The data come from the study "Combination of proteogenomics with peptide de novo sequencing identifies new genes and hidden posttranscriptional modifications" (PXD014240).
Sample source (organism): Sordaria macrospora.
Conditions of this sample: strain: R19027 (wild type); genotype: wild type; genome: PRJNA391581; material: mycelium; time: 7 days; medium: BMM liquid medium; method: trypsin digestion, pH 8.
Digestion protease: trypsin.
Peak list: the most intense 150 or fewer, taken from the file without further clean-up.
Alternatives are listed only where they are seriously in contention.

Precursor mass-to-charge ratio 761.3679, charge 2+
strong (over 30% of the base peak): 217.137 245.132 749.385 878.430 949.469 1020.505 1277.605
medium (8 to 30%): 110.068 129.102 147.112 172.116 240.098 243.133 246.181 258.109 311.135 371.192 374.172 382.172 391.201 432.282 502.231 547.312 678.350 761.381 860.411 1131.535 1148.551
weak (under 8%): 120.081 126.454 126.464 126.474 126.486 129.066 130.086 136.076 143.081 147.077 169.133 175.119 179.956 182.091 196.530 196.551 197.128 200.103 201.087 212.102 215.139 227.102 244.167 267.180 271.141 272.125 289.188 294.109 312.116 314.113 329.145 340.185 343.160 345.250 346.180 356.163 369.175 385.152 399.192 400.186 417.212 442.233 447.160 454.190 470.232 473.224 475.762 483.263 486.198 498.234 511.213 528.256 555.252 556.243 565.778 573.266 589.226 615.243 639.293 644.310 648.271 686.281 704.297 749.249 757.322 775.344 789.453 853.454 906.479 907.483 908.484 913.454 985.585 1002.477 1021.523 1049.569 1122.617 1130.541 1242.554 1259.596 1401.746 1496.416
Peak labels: y1-H2O 129.102, y1-NH3 130.086, internal AA 143.081, y1 147.112, internal QA 200.103, internal AE 201.087, internal LE-CO 215.139, a2 217.137, internal EQ-H2O 240.098, internal LE 243.133, b2 245.132, y2 246.181, internal EQ 258.109, internal QAA 271.141, internal AAE 272.125, internal EQA-H2O 311.135, internal EQA 329.145, internal AAEA 343.160, y3 345.250, a3 346.180, b3-H2O 356.163, internal LEQ 371.192, b3 374.172, y4 432.282, internal LEQA 442.233, b4 502.231, y5 547.312, b5-H2O 555.252, b5-NH3 556.243, y11-H2O^2+ 565.778, b5 573.266, b6 644.310, y6 678.350, y7 749.385, y8-H2O 860.411, y8 878.430, y9 949.469, y10 1020.505, y11-H2O 1130.541, y11-NH3 1131.535, y11 1148.551, y12-H2O 1259.596, y12 1277.605
Suggested sequence: MLEQAAEAMDSVVK [0.99]
Mass error: -0.1 ppm
Intensity explained: 77%
Bonds covered: 12 of 13
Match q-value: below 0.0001
Protein: Uncharacterized protein (SMACR_04869, A0A8S9A0G9)
Measured neutral mass: 1520.721 Da